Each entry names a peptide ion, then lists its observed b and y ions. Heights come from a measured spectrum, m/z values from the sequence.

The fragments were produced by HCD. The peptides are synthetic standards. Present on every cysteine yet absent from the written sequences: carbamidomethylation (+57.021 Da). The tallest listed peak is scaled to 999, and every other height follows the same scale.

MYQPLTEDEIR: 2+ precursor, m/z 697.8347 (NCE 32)
175.119 30 y_1
288.203 50 y_2
295.111 100 b_2
417.246 50 y_3
423.170 70 b_3
486.753 50 y_8^2
532.273 50 y_4
661.315 60 y_5
762.363 130 y_6
875.447 70 y_7
972.500 999 y_8
1100.558 60 y_9
1263.622 20 y_10

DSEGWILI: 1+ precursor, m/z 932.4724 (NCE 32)
132.102 30 y_1
203.066 210 b_2
245.186 100 y_2
332.109 150 b_3
389.130 709 b_4
575.210 999 b_5
688.294 539 b_6
801.378 100 b_7

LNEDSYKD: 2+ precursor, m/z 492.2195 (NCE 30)
134.045 220 y_1
228.134 609 b_2
262.140 480 y_2
357.177 130 b_3
425.203 170 y_3
512.235 290 y_4
627.262 490 y_5
756.305 799 y_6
870.348 999 y_7

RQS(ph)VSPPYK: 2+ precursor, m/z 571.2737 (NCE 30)
147.113 300 y_1
285.167 130 b_2
310.176 90 y_2
319.637 40 b_5^2
368.163 140 b_6^2
407.229 240 y_3
452.165 30 b_3
504.282 999 y_4
551.234 30 b_4
591.314 170 y_5
638.266 360 b_5
690.382 90 y_6
735.319 40 b_6
857.380 50 y_7
995.435 220 b_8

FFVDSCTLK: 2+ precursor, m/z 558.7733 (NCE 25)
147.113 20 y_1
260.197 10 y_2
295.144 440 b_2
394.213 40 b_3
411.705 20 y_7^2
485.239 50 y_8^2
509.239 10 b_4
521.275 10 y_4
608.307 100 y_5
723.334 390 y_6
822.403 999 y_7
969.471 150 y_8

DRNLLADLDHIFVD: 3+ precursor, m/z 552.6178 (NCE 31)
134.045 370 y_1
233.113 90 y_2
386.178 50 b_3
499.262 270 b_4
582.294 999 b_10^2
612.346 100 b_5
630.325 30 y_5
638.836 629 b_11^2
683.383 50 b_6
712.370 519 b_12^2
761.904 90 b_13^2
798.410 70 b_7
911.495 30 b_8
973.463 30 y_8
1026.521 170 b_9
1044.500 20 y_9
1163.580 50 b_10

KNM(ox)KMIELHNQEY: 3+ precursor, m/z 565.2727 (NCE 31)
182.081 999 y_1
259.641 30 b_4^2
311.124 50 y_2
325.162 60 b_5^2
381.704 100 b_6^2
390.181 60 b_3
502.767 40 b_8^2
518.276 150 b_4
571.296 400 b_9^2
628.318 639 b_10^2
649.316 80 b_5
690.284 40 y_5
692.347 569 b_11^2
756.869 689 b_12^2
762.400 40 b_6
932.411 100 y_7
1004.527 70 b_8
1045.495 50 y_8

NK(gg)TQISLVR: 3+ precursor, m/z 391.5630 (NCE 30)
175.119 220 y_1
237.655 20 y_4^2
274.187 200 y_2
357.188 190 b_2
387.271 270 y_3
458.236 60 b_3
474.303 999 y_4
586.294 120 b_4
587.388 230 y_5
715.446 30 y_6
816.494 30 y_7

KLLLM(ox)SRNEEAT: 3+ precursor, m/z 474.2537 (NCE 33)
120.066 999 y_1
191.103 140 y_2
242.186 80 b_2
308.199 20 b_5^2
355.270 90 b_3
429.765 20 b_7^2
468.354 90 b_4
486.787 60 b_8^2
551.308 370 b_9^2
615.829 609 b_10^2
651.348 190 b_11^2
806.364 10 y_7

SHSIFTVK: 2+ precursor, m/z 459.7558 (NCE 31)
147.113 500 y_1
225.098 999 b_2
246.181 160 y_2
312.130 150 b_3
337.169 10 b_6^2
347.229 120 y_3
416.240 450 y_7^2
425.214 70 b_4
494.297 130 y_4
572.283 100 b_5
607.381 130 y_5
673.330 110 b_6
694.413 839 y_6

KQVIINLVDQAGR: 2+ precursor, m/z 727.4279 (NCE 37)
175.119 140 y_1
232.140 40 y_2
257.161 170 b_2
303.178 70 y_3
356.229 240 b_3
431.236 769 y_4
469.313 180 b_4
546.263 200 y_5
582.397 50 b_5
645.331 280 y_6
696.440 20 b_6
758.416 270 y_7
872.458 779 y_8
985.543 999 y_9
1098.627 809 y_10
1197.695 799 y_11
1325.754 150 y_12

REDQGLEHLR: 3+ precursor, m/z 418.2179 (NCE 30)
175.119 230 y_1
213.135 270 y_3^2
265.122 100 b_4^2
277.656 60 y_4^2
286.151 40 b_2
288.203 270 y_2
293.633 60 b_5^2
334.198 50 y_5^2
362.709 50 y_6^2
401.178 450 b_3
425.262 639 y_3
483.225 40 b_8^2
529.237 130 b_4
554.305 799 y_4
586.258 999 b_5
667.389 130 y_5
699.342 190 b_6
724.410 150 y_6
828.385 150 b_7

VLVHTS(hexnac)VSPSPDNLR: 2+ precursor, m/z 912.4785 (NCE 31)
175.119 140 y_1
213.160 440 b_2
312.228 50 b_3
402.246 240 y_3
449.287 440 b_4
550.335 420 b_5
614.326 60 y_5
756.868 80 y_12^2
798.410 819 y_7
885.442 999 y_8
984.511 300 y_9
1274.622 70 y_10
1375.670 150 y_11